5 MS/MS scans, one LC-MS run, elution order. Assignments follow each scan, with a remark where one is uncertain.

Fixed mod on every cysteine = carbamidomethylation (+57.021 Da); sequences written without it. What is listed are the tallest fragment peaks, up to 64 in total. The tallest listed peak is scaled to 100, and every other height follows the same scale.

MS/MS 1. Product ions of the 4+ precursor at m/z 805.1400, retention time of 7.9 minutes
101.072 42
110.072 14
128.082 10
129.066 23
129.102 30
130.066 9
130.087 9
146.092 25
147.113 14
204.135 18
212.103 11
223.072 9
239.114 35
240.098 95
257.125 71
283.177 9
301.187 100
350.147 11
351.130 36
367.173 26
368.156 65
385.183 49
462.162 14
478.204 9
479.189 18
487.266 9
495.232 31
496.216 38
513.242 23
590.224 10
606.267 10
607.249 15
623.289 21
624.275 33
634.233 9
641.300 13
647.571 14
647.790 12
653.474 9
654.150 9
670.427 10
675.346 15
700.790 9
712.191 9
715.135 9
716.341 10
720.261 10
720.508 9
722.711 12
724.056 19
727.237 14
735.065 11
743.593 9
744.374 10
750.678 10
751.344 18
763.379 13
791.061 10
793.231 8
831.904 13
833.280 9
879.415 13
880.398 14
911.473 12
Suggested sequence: QQQQQQQQQQQQQQQQQQHVTSWPGK with an M+1 precursor (0.85); or anything else (0.15)
Matched intensity: 65% | Bonds covered: 10 of 25
Peak annotations:
| m/z | ion |
|---|---|
| 147.11 | y1+ +K |
| 204.14 | y2+ +G |
| 301.19 | y3+ +P |
| 487.27 | y4+ +W |
| 675.35 | y6+ +TS |
| 911.47 | y8+ +HV |
| 257.13 | b2+ +QQ |
| 385.18 | b3+ +Q |
| 513.24 | b4+ +Q |
| 641.30 | b5+ +Q |
| 129.10 | y1-H2O+ |
| 130.09 | y1-NH3+ |
| 283.18 | y3-H2O+ |
| 831.90 | y14-NH3++ |
| 239.11 | b2-H2O+ |
| 240.10 | b2-NH3+ |
| 367.17 | b3-H2O+ |
| 368.16 | b3-NH3+ |
| 495.23 | b4-H2O+ |
| 496.22 | b4-NH3+ |
| 623.29 | b5-H2O+ |
| 624.28 | b5-NH3+ |
| 751.34 | b6-H2O+ |
| 879.42 | b7-H2O+ |
| 880.40 | b7-NH3+ |
| 101.07 | a1+ |
| 110.07 | H immonium |

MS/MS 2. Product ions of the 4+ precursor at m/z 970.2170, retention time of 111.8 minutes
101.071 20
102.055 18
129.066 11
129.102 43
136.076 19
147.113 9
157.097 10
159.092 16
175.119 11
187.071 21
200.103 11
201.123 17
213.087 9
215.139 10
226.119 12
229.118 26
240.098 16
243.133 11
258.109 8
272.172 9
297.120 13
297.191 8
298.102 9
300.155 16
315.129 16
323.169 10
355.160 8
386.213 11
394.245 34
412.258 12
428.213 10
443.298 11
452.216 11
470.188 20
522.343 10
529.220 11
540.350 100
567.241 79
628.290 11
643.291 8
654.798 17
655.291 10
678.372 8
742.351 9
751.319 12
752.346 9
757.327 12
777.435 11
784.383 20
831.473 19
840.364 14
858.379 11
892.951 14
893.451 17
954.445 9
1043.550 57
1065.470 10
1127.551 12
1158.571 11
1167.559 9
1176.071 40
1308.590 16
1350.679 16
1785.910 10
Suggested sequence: VGAN[Deamidated]GEVETLEQGELPPQEDPSWQKDPDYQPPAKK (0.90)
Matched intensity: 81% | Bonds covered: 14 of 34
Peak annotations:
| m/z | ion |
|---|---|
| 147.11 | y1+ +K |
| 443.30 | y4+ +PAK |
| 540.35 | y5+ +P |
| 831.47 | y7+ +YQ |
| 1043.55 | y9+ +PD |
| 1158.57 | y10+ +D |
| 892.95 | y15++ |
| 1127.55 | y19++ |
| 1176.07 | y20++ +P |
| 784.38 | y20+++ |
| 157.10 | b2+ +VG |
| 529.22 | b6+ |
| 628.29 | b7+ +V |
| 757.33 | b8+ +E |
| 858.38 | b9+ +T |
| 1167.56 | y20-NH3++ |
| 840.36 | b9-H2O+ |
| 954.45 | b10-NH3+ |
| 129.10 | a2+ |
| 129.07 | internal GA |
| 187.07 | internal AN[Deamidated] |
| 201.12 | internal EV-CO |
| 213.09 | internal DP |
| 215.14 | internal TL |
| 226.12 | internal PQ |
| 229.12 | internal EV |
| 240.10 | internal EQ-H2O |
| 243.13 | internal LE |
| 258.11 | internal EQ |
| 297.12 | internal EQG-H2O |
| 297.19 | internal PAK |
| 300.16 | internal GEL |
| 315.13 | internal EQG |
| 323.17 | internal PPQ |
| 355.16 | internal PQE |
| 394.25 | internal PPAK |
| 428.21 | internal LEQG |
| 452.22 | internal PPQE |
| 470.19 | internal PQED |
| 567.24 | internal PPQED |
| 742.35 | internal PSWQKD |
| 101.07 | Q immonium |
| 102.06 | E immonium |
| 136.08 | Y immonium |
| 159.09 | W immonium |
| 893.45 | y15++ isotope |

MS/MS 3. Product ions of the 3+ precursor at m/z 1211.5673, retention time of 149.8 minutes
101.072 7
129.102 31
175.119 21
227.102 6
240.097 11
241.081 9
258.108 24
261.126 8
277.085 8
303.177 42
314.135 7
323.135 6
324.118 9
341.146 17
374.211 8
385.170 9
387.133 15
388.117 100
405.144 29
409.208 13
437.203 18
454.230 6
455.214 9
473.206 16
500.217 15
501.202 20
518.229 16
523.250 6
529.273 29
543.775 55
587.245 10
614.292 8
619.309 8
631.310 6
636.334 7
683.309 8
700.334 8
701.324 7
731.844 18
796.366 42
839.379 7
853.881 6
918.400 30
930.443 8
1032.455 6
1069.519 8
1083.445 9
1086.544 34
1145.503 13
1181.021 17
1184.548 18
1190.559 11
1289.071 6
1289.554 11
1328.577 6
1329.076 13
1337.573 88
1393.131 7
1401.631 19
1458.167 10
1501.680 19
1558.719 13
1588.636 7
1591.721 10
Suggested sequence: QEM[Oxidation]LLSLKPSEAPELDEDEGFGDWSQRPEQR (0.99)
Matched intensity: 79% | Bonds covered: 18 of 30
Peak annotations:
| m/z | ion |
|---|---|
| 175.12 | y1+ +R |
| 303.18 | y2+ +Q |
| 529.27 | y4+ +PE |
| 1086.54 | y8+ |
| 543.78 | y8++ |
| 731.84 | y12++ |
| 1591.72 | y13+ +E |
| 796.37 | y13++ |
| 853.88 | y14++ +D |
| 918.40 | y15++ +E |
| 1032.46 | y17++ +LD |
| 1145.50 | y19++ +PE |
| 1181.02 | y20++ +A |
| 1337.57 | y23++ +PSE |
| 1401.63 | y24++ +K |
| 1458.17 | y25++ +L |
| 1501.68 | y26++ +S |
| 258.11 | b2+ +QE |
| 405.14 | b3+ +M[Oxidation] |
| 518.23 | b4+ +L |
| 631.31 | b5+ +L |
| 1069.52 | y8-NH3+ |
| 1184.55 | y9-NH3+ |
| 1328.58 | y23-H2O++ |
| 1329.08 | y23-NH3++ |
| 1393.13 | y24-NH3++ |
| 240.10 | b2-H2O+ |
| 241.08 | b2-NH3+ |
| 341.15 | b3-CH4SO+ |
| 387.13 | b3-H2O+ |
| 388.12 | b3-NH3+ |
| 454.23 | b4-CH4SO+ |
| 500.22 | b4-H2O+ |
| 501.20 | b4-NH3+ |
| 700.33 | b6-H2O+ |
| 101.07 | a1+ |
| 227.10 | internal PE |
| 261.13 | internal M[Oxidation]L |
| 277.09 | internal EM[Oxidation] |
| 314.14 | internal PSE |
| 374.21 | internal M[Oxidation]LL |
| 385.17 | internal PSEA |
| 455.21 | internal PELD |

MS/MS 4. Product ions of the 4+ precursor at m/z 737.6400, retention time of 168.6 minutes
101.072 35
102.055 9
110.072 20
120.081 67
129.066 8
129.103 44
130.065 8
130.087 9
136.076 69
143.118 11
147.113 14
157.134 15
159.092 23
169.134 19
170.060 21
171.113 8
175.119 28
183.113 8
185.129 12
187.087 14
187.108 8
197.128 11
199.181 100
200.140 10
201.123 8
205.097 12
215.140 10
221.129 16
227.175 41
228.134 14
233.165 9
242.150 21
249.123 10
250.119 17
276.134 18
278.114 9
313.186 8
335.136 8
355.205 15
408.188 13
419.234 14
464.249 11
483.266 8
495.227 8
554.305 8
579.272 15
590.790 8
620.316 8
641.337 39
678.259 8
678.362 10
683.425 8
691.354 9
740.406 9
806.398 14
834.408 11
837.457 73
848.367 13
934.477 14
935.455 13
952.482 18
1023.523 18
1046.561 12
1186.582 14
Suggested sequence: IITFTKN[Deamidated]NQFQALLQYADPVSAQHAK (0.20); or IITFTKNN[Deamidated]QFQALLQYADPVSAQHAK (0.15); or IITFTKNNQFQ[Deamidated]ALLQYADPVSAQHAK (0.15); or IITFTKNNQ[Deamidated]FQALLQYADPVSAQHAK (0.15); or anything else (0.35)
Localization is not certain.
Peak annotations (first sequence):
| m/z | ion |
|---|---|
| 147.11 | y1+ +K |
| 483.27 | y4+ +QHA |
| 554.31 | y5+ +A |
| 641.34 | y6+ +S |
| 740.41 | y7+ +V |
| 837.46 | y8+ +P |
| 419.23 | y8++ |
| 952.48 | y9+ +D |
| 1023.52 | y10+ +A |
| 1186.58 | y11+ +Y |
| 227.18 | b2+ +II |
| 934.48 | b25+++ |
| 129.10 | y1-H2O+ |
| 130.09 | y1-NH3+ |
| 200.14 | y2-H2O+ |
| 201.12 | y2-NH3+ |
| 935.46 | y9-NH3+ |
| 199.18 | a2+ |
| 157.13 | internal AL-CO |
| 169.13 | internal PV-CO |
| 185.13 | internal AL |
| 187.11 | internal VS |
| 197.13 | internal PV |
| 215.14 | internal IT |
| 221.13 | internal TF-CO |
| 242.15 | internal LQ |
| 249.12 | internal TF |
| 276.13 | internal QF |
| 313.19 | internal QAL |
| 620.32 | internal PVSAQH |
| 101.07 | Q immonium |
| 110.07 | H immonium |
| 120.08 | F immonium |
| 136.08 | Y immonium |

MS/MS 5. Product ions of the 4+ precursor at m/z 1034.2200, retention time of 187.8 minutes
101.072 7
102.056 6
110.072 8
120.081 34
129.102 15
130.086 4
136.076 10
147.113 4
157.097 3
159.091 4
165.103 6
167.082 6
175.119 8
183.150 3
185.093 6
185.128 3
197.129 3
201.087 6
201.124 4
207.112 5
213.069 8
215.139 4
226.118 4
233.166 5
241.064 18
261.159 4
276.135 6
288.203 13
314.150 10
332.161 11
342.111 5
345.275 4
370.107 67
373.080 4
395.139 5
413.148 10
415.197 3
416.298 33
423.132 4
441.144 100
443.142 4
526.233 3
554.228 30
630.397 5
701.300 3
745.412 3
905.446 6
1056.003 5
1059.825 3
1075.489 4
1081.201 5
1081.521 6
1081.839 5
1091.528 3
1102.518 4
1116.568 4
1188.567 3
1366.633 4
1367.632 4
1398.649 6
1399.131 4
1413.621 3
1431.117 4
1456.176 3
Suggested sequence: CPEALFQPSFLGMESCGIHETTFNSIM[Oxidation]KCDVDIRK (0.35); or CPEALFQPSFLGM[Oxidation]ESCGIHETTFNSIMKCDVDIRK (0.25); or anything else (0.40)
Localization is not certain.
Peak annotations (first sequence):
| m/z | ion |
|---|---|
| 147.11 | y1+ +K |
| 416.30 | y3+ +IR |
| 630.40 | y5+ +VD |
| 745.41 | y6+ +D |
| 905.45 | y7+ +C |
| 1188.57 | y30+++ |
| 129.10 | y1-H2O+ |
| 130.09 | y1-NH3+ |
| 1413.62 | y24-H2O++ |
| 101.07 | Q immonium |
| 102.06 | E immonium |
| 110.07 | H immonium |
| 120.08 | F immonium |

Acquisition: Species sampled: Homo sapiens. Conditions of this sample: material: peripheral blood mononuclear cells; treatment: inflammatory stimulation; extract: nuclear proteins; method: Q Exactive LC-MS/MS. Enzymatic digestion was performed using trypsin. How were the ions fragmented? By HCD.